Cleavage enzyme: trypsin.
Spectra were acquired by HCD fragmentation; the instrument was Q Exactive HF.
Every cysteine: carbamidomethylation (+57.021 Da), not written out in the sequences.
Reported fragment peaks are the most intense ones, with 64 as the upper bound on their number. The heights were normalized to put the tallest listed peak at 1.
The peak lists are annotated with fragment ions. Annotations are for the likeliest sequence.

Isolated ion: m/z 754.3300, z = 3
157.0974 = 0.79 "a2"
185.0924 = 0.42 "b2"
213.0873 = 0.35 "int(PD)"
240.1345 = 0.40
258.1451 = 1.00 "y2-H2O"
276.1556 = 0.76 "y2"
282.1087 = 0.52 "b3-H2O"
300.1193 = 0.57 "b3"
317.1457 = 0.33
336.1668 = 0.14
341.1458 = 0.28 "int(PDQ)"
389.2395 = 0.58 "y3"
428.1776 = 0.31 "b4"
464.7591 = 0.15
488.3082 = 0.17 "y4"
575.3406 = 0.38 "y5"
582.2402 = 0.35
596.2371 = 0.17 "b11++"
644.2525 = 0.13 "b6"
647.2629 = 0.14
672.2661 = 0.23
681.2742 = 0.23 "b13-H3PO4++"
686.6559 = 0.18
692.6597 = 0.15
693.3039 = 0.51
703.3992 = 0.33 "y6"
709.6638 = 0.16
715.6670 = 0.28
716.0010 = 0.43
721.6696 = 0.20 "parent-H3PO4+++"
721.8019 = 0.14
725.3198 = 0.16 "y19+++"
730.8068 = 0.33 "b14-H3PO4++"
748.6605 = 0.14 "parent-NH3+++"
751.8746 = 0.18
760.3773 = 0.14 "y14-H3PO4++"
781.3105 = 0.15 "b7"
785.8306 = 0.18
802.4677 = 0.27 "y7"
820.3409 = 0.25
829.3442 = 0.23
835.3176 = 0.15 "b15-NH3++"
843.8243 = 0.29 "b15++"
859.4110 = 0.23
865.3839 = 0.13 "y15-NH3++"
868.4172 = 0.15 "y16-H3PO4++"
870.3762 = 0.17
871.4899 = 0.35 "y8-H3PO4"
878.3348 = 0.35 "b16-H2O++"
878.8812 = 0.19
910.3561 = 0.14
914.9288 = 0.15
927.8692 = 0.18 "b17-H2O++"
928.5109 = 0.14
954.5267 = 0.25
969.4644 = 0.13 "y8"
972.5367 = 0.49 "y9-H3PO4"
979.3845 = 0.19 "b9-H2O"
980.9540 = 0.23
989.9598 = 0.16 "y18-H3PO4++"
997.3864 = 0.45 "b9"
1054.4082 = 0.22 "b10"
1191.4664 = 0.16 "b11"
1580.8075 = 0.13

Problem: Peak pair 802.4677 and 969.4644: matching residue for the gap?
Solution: The residue matching the gap of 166.9967 is serine (S) with phosphorylation, residue mass 166.9984.

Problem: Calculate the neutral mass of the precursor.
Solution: 2259.968 Da, calculated as (m/z − 1.00728) × 3.

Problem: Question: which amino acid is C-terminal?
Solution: K, that is, lysine.

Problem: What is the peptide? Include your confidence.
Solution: SPDQSEHTDGHTS[Phospho]VQSVIEK
Posterior probability: 0.99